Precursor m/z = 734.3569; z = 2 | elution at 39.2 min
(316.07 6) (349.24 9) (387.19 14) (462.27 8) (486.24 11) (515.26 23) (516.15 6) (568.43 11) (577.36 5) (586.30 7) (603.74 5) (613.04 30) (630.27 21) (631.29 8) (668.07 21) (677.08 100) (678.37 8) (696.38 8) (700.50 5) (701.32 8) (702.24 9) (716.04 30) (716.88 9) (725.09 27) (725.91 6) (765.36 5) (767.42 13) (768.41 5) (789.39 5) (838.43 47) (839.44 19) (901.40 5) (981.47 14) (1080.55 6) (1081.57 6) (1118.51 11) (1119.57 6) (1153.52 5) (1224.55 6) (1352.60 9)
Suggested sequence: RFQTYAAPSMAQP
Conf.: firm
Other possibilities: none close
Mods: none
Molecular formula: C65H98N18O19S
Bonds covered: 6 of 12
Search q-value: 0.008
Source protein: Condensin-2 complex subunit H2 (NCAPH2, Q6IBW4)
Residues: 593-605
Measured neutral mass: 1466.699 Da
Peaks accounted for: b4-H2O or y5-H2O (515.26), b10-H2O²⁺ (568.43), b10²⁺ (577.36), b11²⁺ (613.04), y6 (630.27), y6 iso1 (631.29), b12²⁺ (677.08), b5-H2O (678.37), b5 (696.38), y7 (701.32), b6 (767.42), b6 iso1 (768.41), b7 (838.43), b7 iso1 (839.44), b10 (1153.52), b11 (1224.55), b12 (1352.60)

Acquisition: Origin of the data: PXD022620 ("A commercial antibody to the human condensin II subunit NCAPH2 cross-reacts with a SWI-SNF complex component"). The origin of the sample is Homo sapiens. Sample details: extract: on-bead tryptic digest of immunoprecipitate; method: Orbitrap Fusion Lumos, 50 cm C18 column. Proteolysis was carried out with trypsin. Fragmentation | CID. Fragment tolerance: 0.5 m/z.